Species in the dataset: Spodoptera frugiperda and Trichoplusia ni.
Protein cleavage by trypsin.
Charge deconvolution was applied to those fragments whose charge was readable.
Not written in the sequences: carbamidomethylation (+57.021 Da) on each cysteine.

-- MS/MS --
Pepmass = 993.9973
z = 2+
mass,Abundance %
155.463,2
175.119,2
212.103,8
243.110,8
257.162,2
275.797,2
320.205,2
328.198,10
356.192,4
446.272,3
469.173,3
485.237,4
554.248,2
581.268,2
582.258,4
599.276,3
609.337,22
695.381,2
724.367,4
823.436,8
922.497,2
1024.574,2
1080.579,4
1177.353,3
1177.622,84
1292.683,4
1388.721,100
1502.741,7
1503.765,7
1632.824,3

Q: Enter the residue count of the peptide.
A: The peptide has 20 residues.

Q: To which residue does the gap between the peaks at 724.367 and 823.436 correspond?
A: Observed difference: 99.069. Matching residue: valine (V). Residue mass: 99.068.

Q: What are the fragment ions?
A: 175.119 is y1, 212.103 is internal NP, 243.110 is b4, 328.198 is a5, 356.192 is b5, 446.272 is y4, 485.237 is b6, 581.268 is b7-H2O, 582.258 is b7-NH3, 599.276 is b7, 609.337 is y5, 724.367 is y6, 823.436 is y7, 922.497 is y8, 1080.579 is y10, 1177.622 is y11, 1388.721 is y13, 1502.741 is y14

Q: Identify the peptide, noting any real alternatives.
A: AGGGLENPNPGTVVDYGITR - secure, 99%

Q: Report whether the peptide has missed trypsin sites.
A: Count: 0.